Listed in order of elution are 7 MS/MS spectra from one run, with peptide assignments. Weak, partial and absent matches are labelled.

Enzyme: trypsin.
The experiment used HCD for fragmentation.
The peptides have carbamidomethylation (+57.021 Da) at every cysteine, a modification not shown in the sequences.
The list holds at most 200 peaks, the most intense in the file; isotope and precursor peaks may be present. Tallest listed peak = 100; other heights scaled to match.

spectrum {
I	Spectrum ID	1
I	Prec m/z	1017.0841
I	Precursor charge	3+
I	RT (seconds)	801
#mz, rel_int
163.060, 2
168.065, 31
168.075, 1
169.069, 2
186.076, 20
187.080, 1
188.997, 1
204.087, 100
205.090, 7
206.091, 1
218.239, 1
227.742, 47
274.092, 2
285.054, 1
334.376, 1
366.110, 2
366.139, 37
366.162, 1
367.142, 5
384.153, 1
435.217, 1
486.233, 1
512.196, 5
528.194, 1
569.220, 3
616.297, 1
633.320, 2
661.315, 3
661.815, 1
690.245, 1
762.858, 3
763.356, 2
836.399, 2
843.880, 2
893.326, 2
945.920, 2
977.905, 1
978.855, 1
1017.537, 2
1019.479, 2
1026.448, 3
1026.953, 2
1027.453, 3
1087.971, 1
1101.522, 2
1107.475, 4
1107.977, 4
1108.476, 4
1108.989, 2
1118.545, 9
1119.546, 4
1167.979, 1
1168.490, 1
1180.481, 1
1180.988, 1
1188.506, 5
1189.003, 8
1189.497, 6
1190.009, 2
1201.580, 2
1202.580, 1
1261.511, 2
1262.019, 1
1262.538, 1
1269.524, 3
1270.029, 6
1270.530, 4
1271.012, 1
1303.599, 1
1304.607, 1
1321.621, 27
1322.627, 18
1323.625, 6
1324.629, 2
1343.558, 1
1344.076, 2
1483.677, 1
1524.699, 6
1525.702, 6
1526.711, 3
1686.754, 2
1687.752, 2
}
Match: VSGQNPTSSN[Glycan:HexNAc4Hex6Fuc1]K
Match confidence: very likely, 90%
Other contenders: none
Theoretical neutral mass: 3048.2287 Da; Share of listed intensity explained: 67%; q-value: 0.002
What each peak is:
168.07 HexNAc-2H2O oxonium
169.07 HexNAc-2H2O oxonium M+1
186.08 HexNAc-H2O oxonium
187.08 HexNAc-H2O oxonium M+1
204.09 HexNAc oxonium
205.09 HexNAc oxonium M+1
206.09 HexNAc oxonium M+2
366.14 HexHexNAc oxonium
367.14 HexHexNAc oxonium M+1
435.22 y4
486.23 b5
512.20 HexHexNAcFuc oxonium
528.19 Hex2HexNAc oxonium
616.30 y6-NH3
633.32 y6
661.32 Y1²⁺
661.82 Y1²⁺ M+1
762.86 Y2²⁺
763.36 Y2²⁺ M+1
843.88 Y3²⁺
1019.48 y10
1118.55 Y0
1119.55 Y0 M+1
1321.62 Y1
1322.63 Y1 M+1
1323.63 Y1 M+2
1324.63 Y1 M+3
1524.70 Y2
1525.70 Y2 M+1
1526.71 Y2 M+2
1686.75 Y3
1687.75 Y3 M+1

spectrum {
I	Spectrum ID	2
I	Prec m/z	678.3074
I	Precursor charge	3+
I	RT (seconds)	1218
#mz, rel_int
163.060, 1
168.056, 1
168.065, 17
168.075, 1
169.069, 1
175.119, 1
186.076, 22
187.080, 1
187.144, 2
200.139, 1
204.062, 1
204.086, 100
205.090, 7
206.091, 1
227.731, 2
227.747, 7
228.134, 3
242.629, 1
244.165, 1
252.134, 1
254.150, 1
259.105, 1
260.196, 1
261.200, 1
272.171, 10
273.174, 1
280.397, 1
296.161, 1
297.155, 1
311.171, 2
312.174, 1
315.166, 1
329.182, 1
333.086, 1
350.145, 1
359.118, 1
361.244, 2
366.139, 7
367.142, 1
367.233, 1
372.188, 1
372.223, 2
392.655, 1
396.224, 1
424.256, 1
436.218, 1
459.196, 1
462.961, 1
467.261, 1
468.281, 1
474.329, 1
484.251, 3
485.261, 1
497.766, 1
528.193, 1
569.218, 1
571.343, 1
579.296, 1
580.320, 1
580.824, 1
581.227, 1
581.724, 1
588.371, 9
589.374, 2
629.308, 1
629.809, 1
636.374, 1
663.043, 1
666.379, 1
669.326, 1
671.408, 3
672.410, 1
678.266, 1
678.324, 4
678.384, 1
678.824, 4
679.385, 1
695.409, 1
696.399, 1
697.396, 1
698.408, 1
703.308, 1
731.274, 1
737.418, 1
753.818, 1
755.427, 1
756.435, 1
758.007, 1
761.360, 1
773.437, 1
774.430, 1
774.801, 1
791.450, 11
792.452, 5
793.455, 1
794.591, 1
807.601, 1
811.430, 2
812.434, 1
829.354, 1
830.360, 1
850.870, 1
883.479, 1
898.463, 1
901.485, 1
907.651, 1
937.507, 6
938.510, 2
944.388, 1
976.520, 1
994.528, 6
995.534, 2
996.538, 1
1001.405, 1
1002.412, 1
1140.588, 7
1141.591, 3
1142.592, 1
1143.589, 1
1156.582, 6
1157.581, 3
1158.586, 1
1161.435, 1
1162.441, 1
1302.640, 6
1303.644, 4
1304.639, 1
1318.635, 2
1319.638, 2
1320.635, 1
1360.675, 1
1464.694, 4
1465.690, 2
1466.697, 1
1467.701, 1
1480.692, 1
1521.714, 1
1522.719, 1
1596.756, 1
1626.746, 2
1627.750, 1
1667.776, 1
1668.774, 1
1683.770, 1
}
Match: no confident match

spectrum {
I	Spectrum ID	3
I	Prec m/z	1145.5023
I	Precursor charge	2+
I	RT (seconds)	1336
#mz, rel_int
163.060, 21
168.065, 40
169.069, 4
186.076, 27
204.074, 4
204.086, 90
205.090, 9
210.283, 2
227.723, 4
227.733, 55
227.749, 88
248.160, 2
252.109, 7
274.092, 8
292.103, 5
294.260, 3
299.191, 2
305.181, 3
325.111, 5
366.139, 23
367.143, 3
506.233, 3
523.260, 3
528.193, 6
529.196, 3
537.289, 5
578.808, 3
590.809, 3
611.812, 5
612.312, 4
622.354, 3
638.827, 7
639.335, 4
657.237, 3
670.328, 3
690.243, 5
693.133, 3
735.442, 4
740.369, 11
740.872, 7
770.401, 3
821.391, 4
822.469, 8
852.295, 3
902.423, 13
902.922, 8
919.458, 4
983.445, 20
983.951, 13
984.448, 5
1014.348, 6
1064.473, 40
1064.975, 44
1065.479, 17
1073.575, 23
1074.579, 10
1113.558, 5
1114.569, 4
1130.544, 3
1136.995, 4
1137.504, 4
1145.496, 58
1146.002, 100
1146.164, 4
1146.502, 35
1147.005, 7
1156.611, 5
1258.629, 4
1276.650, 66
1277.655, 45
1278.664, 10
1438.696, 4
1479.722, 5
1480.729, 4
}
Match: NHSLAFVGTK, glycosylated (about 1216 Da of glycan, composition uncertain)
Match confidence: very likely, 90%
Other contenders: none
What each peak is:
168.07 HexNAc-2H2O oxonium
169.07 HexNAc-2H2O oxonium M+1
186.08 HexNAc-H2O oxonium
204.09 HexNAc oxonium
205.09 HexNAc oxonium M+1
248.16 y2
252.11 b2
305.18 y3
366.14 HexHexNAc oxonium
367.14 HexHexNAc oxonium M+1
506.23 b5-NH3
523.26 b5
528.19 Hex2HexNAc oxonium
529.20 Hex2HexNAc oxonium M+1
537.29 Y0²⁺
622.35 y6
638.83 Y1²⁺
639.34 Y1²⁺ M+1
670.33 b6
735.44 y7
740.37 Y2²⁺
740.87 Y2²⁺ M+1
821.39 Y3²⁺
822.47 y8
902.42 Y4²⁺
902.92 Y4²⁺ M+1
983.45 Y5²⁺
983.95 Y5²⁺ M+1
984.45 Y5²⁺ M+2
1073.58 Y0
1074.58 Y0 M+1
1145.50 precursor²⁺
1146.00 precursor²⁺ M+1
1146.50 precursor²⁺ M+2
1147.01 precursor²⁺ M+3
1276.65 Y1
1277.66 Y1 M+1
1278.66 Y1 M+2
1479.72 Y2
1480.73 Y2 M+1

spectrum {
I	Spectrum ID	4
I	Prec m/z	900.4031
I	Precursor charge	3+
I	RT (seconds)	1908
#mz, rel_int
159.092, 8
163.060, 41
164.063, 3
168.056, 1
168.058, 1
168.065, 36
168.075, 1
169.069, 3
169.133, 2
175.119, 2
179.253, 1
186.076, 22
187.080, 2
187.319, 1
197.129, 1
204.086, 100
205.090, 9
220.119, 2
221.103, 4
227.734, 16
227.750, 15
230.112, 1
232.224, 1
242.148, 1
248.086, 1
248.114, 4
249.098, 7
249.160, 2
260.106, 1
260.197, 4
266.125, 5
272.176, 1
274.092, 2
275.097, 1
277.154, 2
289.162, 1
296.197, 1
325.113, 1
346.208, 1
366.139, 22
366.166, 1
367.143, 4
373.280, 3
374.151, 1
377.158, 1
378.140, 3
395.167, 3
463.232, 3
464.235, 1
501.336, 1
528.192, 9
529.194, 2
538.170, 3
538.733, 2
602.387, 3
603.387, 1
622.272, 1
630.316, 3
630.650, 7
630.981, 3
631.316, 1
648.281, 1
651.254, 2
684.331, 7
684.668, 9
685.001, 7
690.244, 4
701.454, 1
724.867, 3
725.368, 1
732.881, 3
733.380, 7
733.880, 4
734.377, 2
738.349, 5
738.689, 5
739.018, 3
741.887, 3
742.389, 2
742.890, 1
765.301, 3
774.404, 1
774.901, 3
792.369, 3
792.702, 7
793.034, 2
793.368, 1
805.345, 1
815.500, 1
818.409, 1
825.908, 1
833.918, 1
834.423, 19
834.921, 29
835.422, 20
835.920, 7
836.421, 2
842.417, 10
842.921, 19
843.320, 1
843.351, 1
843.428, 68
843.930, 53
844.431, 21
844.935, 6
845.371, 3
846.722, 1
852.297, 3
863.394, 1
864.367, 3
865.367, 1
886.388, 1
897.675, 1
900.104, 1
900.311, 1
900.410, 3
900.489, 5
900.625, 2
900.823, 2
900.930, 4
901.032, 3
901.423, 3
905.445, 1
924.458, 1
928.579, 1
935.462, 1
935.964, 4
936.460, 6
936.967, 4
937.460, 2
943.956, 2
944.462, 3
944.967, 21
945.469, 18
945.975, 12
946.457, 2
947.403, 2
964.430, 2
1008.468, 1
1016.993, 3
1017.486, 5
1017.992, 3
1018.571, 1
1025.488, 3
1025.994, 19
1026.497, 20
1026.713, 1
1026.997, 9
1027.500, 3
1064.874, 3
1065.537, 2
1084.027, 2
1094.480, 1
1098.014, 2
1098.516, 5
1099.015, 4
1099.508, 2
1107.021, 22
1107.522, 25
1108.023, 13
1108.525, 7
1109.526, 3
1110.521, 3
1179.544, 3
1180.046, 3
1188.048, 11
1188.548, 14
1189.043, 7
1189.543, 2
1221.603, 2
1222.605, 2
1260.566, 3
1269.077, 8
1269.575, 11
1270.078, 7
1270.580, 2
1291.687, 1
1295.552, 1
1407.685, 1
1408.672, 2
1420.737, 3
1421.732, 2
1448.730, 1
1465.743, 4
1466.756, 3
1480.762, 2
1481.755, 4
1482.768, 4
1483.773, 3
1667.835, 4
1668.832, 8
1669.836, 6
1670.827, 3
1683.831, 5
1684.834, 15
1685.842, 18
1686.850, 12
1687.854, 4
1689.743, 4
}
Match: QHECLN[Glycan:HexNAc2Hex5]VTQLLK
Match confidence: very likely, 90%
Other contenders: none
Theoretical neutral mass: 2698.1889 Da; Share of listed intensity explained: 59%; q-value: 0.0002
What each peak is:
168.07 HexNAc-2H2O oxonium
169.07 HexNAc-2H2O oxonium M+1
186.08 HexNAc-H2O oxonium
187.08 HexNAc-H2O oxonium M+1
204.09 HexNAc oxonium
205.09 HexNAc oxonium M+1
230.11 TQ internal
242.15 QL internal
248.11 b2-H2O
249.10 b2-NH3
260.20 y2
266.13 b2
366.14 HexHexNAc oxonium
367.14 HexHexNAc oxonium M+1
373.28 y3
378.14 b3-NH3
395.17 b3
528.19 Hex2HexNAc oxonium
529.19 Hex2HexNAc oxonium M+1
538.17 b4-NH3
602.39 y5
603.39 y5 M+1
630.32 Y2³⁺
630.65 Y2³⁺ M+1
630.98 Y2³⁺ M+2
631.32 Y2³⁺ M+3
651.25 b5-NH3
684.33 Y3³⁺
684.67 Y3³⁺ M+1
685.00 Y3³⁺ M+2
738.35 Y4³⁺
738.69 Y4³⁺ M+1
739.02 Y4³⁺ M+2
741.89 Y0²⁺
742.39 Y0²⁺ M+1
742.89 Y0²⁺ M+2
765.30 b6-NH3
792.37 Y5³⁺
792.70 Y5³⁺ M+1
793.03 Y5³⁺ M+2
793.37 Y5³⁺ M+3
815.50 y7
843.43 Y1²⁺
843.93 Y1²⁺ M+1
844.43 Y1²⁺ M+2
844.94 Y1²⁺ M+3
864.37 b7-NH3
865.37 b7-NH3 M+1
928.58 y8
944.97 Y2²⁺
945.47 Y2²⁺ M+1
945.98 Y2²⁺ M+2
964.43 b8-H2O
1025.99 Y3²⁺
1026.50 Y3²⁺ M+1
1027.00 Y3²⁺ M+2
1027.50 Y3²⁺ M+3
1107.02 Y4²⁺
1107.52 Y4²⁺ M+1
1108.02 Y4²⁺ M+2
1108.53 Y4²⁺ M+3
1188.05 Y5²⁺
1188.55 Y5²⁺ M+1
1189.04 Y5²⁺ M+2
1189.54 Y5²⁺ M+3
1685.84 Y1
1686.85 Y1 M+1
1687.85 Y1 M+2

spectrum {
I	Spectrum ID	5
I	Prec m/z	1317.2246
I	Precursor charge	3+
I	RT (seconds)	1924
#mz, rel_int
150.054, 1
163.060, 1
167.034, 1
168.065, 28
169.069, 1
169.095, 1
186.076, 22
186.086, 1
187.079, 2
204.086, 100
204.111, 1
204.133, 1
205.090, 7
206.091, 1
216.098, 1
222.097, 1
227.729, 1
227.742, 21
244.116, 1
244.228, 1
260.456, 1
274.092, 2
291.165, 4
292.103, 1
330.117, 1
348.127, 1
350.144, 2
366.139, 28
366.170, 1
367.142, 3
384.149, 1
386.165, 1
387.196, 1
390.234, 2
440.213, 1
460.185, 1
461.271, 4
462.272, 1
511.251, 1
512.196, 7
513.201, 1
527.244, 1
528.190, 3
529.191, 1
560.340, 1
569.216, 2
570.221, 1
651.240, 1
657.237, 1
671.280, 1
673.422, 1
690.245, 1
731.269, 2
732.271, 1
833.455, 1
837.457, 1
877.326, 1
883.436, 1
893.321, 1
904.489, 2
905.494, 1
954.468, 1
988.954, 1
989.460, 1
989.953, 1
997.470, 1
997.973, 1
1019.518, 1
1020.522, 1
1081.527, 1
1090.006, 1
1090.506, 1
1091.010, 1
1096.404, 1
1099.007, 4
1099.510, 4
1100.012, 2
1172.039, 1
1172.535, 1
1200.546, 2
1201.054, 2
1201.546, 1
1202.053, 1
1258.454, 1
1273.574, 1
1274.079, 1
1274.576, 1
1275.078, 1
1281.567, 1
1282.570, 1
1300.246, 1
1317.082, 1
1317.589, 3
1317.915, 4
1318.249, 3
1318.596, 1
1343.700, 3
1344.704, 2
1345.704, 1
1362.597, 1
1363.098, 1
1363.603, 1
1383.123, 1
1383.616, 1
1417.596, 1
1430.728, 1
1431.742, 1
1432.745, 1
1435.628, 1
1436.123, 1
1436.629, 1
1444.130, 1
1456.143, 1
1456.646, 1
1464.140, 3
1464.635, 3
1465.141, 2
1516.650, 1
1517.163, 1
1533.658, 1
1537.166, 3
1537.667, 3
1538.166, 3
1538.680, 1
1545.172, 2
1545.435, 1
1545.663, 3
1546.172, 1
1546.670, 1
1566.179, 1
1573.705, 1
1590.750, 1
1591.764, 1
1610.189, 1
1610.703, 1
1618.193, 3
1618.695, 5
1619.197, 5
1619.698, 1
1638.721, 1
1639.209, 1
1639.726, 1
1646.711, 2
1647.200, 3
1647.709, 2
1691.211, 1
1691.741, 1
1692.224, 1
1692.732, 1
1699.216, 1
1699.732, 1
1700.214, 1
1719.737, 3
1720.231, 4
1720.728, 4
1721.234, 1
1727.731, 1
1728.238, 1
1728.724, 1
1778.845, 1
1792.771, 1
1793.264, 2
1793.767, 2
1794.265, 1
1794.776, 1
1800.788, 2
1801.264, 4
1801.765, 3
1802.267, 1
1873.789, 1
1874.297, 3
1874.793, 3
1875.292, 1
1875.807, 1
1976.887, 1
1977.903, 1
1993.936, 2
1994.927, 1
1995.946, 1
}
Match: TNSTCSPNLDACLVAVSGK with an N-glycan of about 1956 Da, composition not settled
Match confidence: very likely, 90%
Other contenders: none
What each peak is:
168.07 HexNAc-2H2O oxonium
169.07 HexNAc-2H2O oxonium M+1
186.08 HexNAc-H2O oxonium
187.08 HexNAc-H2O oxonium M+1
204.09 HexNAc oxonium
205.09 HexNAc oxonium M+1
206.09 HexNAc oxonium M+2
291.17 y3
366.14 HexHexNAc oxonium
367.14 HexHexNAc oxonium M+1
390.23 y4
440.21 PNLD internal
460.19 LDAC internal
461.27 y5
462.27 y5 M+1
511.25 PNLDA internal
512.20 HexHexNAcFuc oxonium
513.20 HexHexNAcFuc oxonium M+1
528.19 Hex2HexNAc oxonium
529.19 Hex2HexNAc oxonium M+1
560.34 y6
671.28 PNLDAC internal
731.27 b7-NH3
732.27 b7-NH3 M+1
904.49 y9
905.49 y9 M+1
997.47 Y0²⁺
997.97 Y0²⁺ M+1
1019.52 y10
1020.52 y10 M+1
1099.01 Y1²⁺
1099.51 Y1²⁺ M+1
1100.01 Y1²⁺ M+2
1200.55 Y2²⁺
1201.05 Y2²⁺ M+1
1201.55 Y2²⁺ M+2
1202.05 Y2²⁺ M+3
1273.57 Y2+Fuc²⁺
1274.08 Y2+Fuc²⁺ M+1
1274.58 Y2+Fuc²⁺ M+2
1275.08 Y2+Fuc²⁺ M+3
1281.57 Y3²⁺
1343.70 y13
1344.70 y13 M+1
1345.70 y13 M+2
1362.60 Y4²⁺
1363.10 Y4²⁺ M+1
1363.60 Y4²⁺ M+2
1430.73 y14
1431.74 y14 M+1
1432.75 y14 M+2
1516.65 b14-NH3
1993.94 Y0
1994.93 Y0 M+1
1995.95 Y0 M+2

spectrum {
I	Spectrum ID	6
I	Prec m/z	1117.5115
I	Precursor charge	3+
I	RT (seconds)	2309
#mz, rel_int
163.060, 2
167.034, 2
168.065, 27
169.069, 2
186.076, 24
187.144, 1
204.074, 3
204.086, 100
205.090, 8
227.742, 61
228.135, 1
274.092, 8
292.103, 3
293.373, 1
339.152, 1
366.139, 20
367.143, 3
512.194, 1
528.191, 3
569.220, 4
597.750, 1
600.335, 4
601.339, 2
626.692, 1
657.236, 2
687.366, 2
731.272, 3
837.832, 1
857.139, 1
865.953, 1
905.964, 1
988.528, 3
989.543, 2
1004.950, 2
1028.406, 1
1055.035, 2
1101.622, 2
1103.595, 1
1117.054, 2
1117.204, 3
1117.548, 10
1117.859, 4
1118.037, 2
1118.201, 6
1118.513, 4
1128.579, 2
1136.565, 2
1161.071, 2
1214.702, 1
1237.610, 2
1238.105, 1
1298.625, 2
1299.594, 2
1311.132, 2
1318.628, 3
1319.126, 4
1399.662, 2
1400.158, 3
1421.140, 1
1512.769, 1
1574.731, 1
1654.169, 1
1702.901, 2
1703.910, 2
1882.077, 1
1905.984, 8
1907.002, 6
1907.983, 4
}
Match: NCTLLLSTLSPELGGK plus an N-glycan near 1648 Da; its composition is open
Match confidence: very likely, 90%
Other contenders: none
What each peak is:
168.07 HexNAc-2H2O oxonium
169.07 HexNAc-2H2O oxonium M+1
186.08 HexNAc-H2O oxonium
204.09 HexNAc oxonium
205.09 HexNAc oxonium M+1
228.14 LGG internal
366.14 HexHexNAc oxonium
367.14 HexHexNAc oxonium M+1
512.19 HexHexNAcFuc oxonium
528.19 Hex2HexNAc oxonium
600.34 y6
601.34 y6 M+1
687.37 y7
988.53 y10
1055.04 Y2²⁺
1101.62 y11
1103.60 b10
1214.70 y12
1702.90 Y0
1703.91 Y0 M+1
1905.98 Y1
1907.00 Y1 M+1

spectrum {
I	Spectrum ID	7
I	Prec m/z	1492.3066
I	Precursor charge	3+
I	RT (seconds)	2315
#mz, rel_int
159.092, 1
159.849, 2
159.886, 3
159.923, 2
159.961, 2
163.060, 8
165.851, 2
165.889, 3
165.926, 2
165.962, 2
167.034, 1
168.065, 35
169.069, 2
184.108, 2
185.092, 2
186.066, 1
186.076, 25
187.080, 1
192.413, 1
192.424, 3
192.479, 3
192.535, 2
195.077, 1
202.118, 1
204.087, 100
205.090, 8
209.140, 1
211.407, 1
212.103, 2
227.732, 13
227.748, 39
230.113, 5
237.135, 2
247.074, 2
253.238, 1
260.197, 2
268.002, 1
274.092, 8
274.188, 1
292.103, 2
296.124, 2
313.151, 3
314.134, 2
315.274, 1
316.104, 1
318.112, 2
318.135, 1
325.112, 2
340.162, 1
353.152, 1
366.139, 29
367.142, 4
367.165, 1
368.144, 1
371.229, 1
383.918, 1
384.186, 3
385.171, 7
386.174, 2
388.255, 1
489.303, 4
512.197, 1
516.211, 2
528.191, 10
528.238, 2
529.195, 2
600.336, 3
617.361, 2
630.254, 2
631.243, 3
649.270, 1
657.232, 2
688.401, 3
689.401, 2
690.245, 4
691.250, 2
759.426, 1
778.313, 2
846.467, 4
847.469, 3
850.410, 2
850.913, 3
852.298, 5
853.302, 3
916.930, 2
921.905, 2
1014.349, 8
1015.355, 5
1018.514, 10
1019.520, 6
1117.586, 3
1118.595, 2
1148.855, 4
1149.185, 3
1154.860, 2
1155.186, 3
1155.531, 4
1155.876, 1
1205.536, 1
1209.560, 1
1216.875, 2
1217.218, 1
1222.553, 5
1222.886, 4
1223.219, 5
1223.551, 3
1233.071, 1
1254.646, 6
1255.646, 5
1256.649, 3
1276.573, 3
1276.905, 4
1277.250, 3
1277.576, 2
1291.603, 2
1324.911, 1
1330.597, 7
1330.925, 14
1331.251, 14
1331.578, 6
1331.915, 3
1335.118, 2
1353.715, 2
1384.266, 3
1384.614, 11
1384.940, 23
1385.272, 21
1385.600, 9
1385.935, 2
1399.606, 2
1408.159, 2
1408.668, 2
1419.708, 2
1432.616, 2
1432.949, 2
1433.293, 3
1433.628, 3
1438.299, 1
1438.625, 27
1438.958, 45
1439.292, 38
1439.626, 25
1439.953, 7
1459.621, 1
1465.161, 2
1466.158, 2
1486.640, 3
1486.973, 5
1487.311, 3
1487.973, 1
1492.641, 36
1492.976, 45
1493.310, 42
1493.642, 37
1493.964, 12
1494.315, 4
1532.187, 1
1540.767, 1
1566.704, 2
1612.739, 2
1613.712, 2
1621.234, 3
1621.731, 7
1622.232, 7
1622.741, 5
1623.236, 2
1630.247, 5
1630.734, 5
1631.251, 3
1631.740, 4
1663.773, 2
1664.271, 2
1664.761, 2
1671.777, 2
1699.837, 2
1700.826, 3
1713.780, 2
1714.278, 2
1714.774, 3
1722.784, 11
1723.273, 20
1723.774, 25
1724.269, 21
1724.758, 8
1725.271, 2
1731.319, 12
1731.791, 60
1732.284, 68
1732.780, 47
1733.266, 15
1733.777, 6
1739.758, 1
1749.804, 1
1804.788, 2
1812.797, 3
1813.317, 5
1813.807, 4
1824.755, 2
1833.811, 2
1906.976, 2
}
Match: no confident match